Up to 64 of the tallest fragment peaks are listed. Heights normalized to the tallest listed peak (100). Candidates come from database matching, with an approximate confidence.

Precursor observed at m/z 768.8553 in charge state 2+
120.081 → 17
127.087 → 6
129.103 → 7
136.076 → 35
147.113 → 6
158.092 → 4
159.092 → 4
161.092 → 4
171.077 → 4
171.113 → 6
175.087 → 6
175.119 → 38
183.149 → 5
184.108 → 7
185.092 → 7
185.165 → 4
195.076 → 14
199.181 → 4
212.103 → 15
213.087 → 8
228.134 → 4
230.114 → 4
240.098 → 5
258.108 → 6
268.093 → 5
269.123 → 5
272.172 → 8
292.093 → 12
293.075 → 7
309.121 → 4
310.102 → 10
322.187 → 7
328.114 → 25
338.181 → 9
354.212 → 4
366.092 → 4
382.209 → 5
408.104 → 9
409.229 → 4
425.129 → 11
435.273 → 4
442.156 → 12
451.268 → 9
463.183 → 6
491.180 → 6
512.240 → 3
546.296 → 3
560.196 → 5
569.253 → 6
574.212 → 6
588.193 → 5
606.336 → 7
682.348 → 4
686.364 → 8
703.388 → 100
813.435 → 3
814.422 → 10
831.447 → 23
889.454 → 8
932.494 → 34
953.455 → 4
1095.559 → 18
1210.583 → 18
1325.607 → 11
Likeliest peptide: NPDDYTQPGNLFR
Certainty: confident
PTMs: none
Elemental formula: C67H97N19O23
Theoretical neutral mass: 1535.7005 Da
Error: -2.9 ppm
Intensity explained: 72%
Bonds covered: 10 of 12
From protein: Catalase (PTSG_08456, F2UJR4)
Protein positions: 527-539
Precursor neutral mass: 1535.696 Da
Order not fixed by the main ion series: N1-P2, G9-N10
Annotated peaks:
immonium F	120.08
immonium Y	136.08
y1-NH3	158.09
y1	175.12
a2	184.11
int(PD-CO)	185.09
b2-NH3	195.08
b2	212.10
int(PD)	213.09
int(NL)	228.13
int(TQ)	230.11
int(PGN)	269.12
b3-H2O	309.12
b3-NH3	310.10
y2	322.19
int(PDD)	328.11
int(PGNL)	382.21
b4-NH3	425.13
y3	435.27
b4	442.16
int(PDDY)	491.18
b5-NH3	588.19
y5	606.34
y6-NH3	686.36
y6	703.39
y7-NH3	814.42
y7	831.45
y8	932.49
y9	1095.56
y10	1210.58
y11	1325.61

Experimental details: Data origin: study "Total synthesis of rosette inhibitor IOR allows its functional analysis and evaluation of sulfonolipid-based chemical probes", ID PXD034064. Cleaved with trypsin.